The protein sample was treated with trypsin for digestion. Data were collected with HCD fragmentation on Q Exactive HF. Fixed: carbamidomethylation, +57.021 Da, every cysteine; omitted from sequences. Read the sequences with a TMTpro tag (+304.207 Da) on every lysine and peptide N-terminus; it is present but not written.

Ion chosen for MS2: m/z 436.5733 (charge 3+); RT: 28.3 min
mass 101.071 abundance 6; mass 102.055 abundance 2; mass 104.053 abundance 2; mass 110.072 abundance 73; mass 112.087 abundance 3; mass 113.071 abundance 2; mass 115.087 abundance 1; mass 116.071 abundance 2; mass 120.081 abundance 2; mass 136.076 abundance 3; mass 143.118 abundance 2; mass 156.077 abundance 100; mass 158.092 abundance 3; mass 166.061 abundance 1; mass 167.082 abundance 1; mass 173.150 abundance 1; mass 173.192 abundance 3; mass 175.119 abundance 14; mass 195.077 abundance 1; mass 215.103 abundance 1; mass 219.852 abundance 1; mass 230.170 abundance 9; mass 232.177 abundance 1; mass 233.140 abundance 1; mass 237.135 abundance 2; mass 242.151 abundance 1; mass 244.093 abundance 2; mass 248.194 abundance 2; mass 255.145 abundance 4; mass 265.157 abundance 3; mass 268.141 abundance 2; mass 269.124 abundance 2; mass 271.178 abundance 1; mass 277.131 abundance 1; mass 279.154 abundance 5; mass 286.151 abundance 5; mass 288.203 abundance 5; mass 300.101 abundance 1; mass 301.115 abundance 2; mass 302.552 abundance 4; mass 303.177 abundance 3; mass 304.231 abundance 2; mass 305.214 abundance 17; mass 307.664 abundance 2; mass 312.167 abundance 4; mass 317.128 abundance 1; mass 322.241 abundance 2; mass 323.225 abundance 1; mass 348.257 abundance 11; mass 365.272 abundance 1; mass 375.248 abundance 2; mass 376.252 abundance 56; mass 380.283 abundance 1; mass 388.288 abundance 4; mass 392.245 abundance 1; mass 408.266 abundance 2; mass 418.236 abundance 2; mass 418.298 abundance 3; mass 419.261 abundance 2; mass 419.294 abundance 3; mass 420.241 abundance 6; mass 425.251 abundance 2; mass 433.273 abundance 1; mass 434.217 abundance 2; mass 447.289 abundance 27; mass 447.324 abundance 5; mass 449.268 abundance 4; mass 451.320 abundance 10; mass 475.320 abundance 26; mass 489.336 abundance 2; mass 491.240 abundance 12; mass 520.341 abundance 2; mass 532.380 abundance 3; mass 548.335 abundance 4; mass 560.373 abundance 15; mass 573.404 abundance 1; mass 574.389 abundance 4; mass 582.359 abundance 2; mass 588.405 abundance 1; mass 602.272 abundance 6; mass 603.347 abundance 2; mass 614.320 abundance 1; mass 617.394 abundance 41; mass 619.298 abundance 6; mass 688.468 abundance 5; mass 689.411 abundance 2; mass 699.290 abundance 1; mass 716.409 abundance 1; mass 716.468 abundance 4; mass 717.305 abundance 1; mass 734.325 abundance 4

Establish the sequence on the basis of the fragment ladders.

Precursor at m/z 436.5733 and 3+, hence neutral mass 1306.698 Da.

We read the y series from the C-terminus, starting from water plus a proton (19.018):
y1 175.119: +156.101 = R
y2 303.177: +128.058 = Q
y3 434.217: +131.040 = M
y4 491.240: +57.023 = G
y5 619.298: +128.058 = Q
y6 734.325: +115.027 = D
What remains between the final y ion and the whole peptide (MH+)? 573.38 = a mass that would fit L/I + R, after taking off the terminal +304.21

In the b series, reading runs from the N-terminus and begins at a proton (1.007):
b1 376.252: +375.245 = A with the terminal +304.21
b2 475.320: +99.068 = V
b3 574.389: +99.069 = V
b4 689.411: +115.022 = D

Match = AVVDQGMQR, mass (calc.) = 1306.699 Da.

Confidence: near certain, 99%
Fragment matches:
376.252	b1+
475.320	b2+
305.214	cleaved tag
175.119	y1+
491.240	y4+
348.257	a1+
602.272	y5-NH3+
101.071	immonium Q
619.298	y5+
447.324	a2+
286.151	y2-NH3+
574.389	b3+
734.325	y6+
303.177	y2+
158.092	y1-NH3+
112.087	immonium R-NH3
104.053	immonium M
434.217	y3+
689.411	b4+
301.115	internal-DQG
317.128	internal-QGM
717.305	y6-NH3+